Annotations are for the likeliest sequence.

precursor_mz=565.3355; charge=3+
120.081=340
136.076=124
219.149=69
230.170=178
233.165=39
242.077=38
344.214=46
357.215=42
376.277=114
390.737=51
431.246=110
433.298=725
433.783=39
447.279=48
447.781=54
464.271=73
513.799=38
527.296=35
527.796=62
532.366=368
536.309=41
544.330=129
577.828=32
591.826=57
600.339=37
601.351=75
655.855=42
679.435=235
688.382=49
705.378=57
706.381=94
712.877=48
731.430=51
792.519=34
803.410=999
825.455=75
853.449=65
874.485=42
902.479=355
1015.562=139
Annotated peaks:
ion	m/z
b6	803.410
y2	433.298
y3	532.366
b7	902.479
F immonium	120.081
y4	679.435
whole tag	230.170
b8	1015.562
b3	544.330
y1	376.277
b2	431.246
b4	601.351
b5	688.382
b1	344.214
a7	874.485
y5	792.519
Call: [+229.1629]-NSLGSDVLFVGK[+229.1629] (high)
Modifications: a TMT 6/10/11-plex tag on the N-terminus and a TMT 6/10/11-plex tag on K12 | Chemical formula: C71[13C]8H130N16[15N]2O22 | Explained intensity: 75% | Cleavages seen: 11 of 11 | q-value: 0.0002 | Observed mass: 1692.985 Da | Residues the ladder does not order: none

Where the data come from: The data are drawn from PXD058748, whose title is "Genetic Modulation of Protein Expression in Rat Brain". Taxonomy: Rattus norvegicus. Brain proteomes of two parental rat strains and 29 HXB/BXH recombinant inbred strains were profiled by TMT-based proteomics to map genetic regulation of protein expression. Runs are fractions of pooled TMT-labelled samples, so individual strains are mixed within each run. Experimental condition: material: whole brain. The protease here was trypsin. The mass spectrometer used was Orbitrap Fusion, with HCD as the fragmentation method.